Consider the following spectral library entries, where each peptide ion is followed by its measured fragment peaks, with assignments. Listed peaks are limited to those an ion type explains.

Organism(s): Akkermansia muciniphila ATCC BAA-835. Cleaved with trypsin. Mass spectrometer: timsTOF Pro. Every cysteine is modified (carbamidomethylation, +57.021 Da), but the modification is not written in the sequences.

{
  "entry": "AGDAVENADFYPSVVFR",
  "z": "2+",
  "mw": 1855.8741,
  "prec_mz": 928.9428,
  "ms2": {"244.093": [3.7, "b(3)"],"315.130": [2.5, "b(4)"],"322.186": [4.4, "y(2)"],"414.196": [15.5, "b(5)"],"421.255": [8.4, "y(3)"],"515.247": [3.0, "a(6)"],"543.240": [5.5, "b(6)"],"629.288": [2.5, "a(7)"],"640.256": [6.5, "b(7)-NH3"],"657.278": [2.8, "b(7)"],"704.406": [40.3, "y(6)"],"711.293": [1.7, "b(8)-NH3"],"728.321": [6.0, "b(8)"],"826.320": [5.4, "b(9)-NH3"],"843.346": [10.3, "b(9)"],"867.468": [13.9, "y(7)"],"920.425": [5.7, "prec-NH3^2"],"972.399": [3.9, "b(10)-H2O"],"990.410": [7.3, "b(10)"],"1129.565": [6.2, "y(9)"],"1153.468": [3.4, "b(11)"],"1200.589": [1.8, "y(10)"],"1856.872": [100.0, "prec"]}
}
Probability: 99%